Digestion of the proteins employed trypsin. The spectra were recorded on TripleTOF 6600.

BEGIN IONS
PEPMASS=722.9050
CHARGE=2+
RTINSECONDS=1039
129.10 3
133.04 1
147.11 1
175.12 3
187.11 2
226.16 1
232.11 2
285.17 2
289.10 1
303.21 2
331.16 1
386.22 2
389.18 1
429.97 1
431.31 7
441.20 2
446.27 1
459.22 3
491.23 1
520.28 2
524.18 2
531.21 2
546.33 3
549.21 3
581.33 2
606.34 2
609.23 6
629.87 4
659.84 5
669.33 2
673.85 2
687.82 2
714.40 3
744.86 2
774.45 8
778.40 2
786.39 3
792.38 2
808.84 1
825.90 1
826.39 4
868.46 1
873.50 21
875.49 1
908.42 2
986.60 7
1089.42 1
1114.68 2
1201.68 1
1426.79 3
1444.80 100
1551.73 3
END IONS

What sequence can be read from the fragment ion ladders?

A neutral mass of 1443.795 Da follows from the precursor at m/z 722.9050 with charge 2+.

Start at 19.018 (water plus a proton) and follow the y series from the C-terminus:
y1 147.11: +128.09 = K
y2 303.21: +156.10 = R
y3 431.31: +128.10 = K
y4 546.33: +115.02 = D
y6 774.45: +228.12 = tentatively D + L/I, or E + V, order unknown
y7 873.50: +99.05 = V
y8 986.60: +113.10 = L/I
y9 1114.68: +128.08 = Q
Remainder from the last y ion to MH+: 330.12 = a stretch that the mass alone does not identify

b series, N-terminal end first, starting from the mass of a proton (1.007):
b? 331.16: +330.15 = a stretch that the mass alone does not identify
b? 459.22: +128.06 = Q
b? 786.39: +327.17 = a stretch that the mass alone does not identify

Between the cleavages of b 786.39 and y 774.45, by the precursor mass: 115.03 = D
Between the cleavages of b 786.39 and y 546.33, by the precursor mass: 113.09 = L/I

From these steps alone: [330.15 Da]QLVDLDKRK. Leu and Ile weigh the same, so both are written L.

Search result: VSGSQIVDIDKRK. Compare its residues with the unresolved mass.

VSGS accounts for the 330.15 gap (calc. 330.154).
The peptide's calculated mass is 1443.805 Da.

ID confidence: almost certain, 99%
Peak identities: [(1444.80, "precursor"), (873.50, "y7"), (774.45, "y6"), (431.31, "y3"), (986.60, "y8"), (546.33, "y4"), (459.22, "b5"), (714.40, "precursor-NH3^2+"), (786.39, "b8"), (303.21, "y2"), (1114.68, "y9"), (441.20, "b5-H2O"), (147.11, "y1"), (331.16, "b4"), (1201.68, "y10")]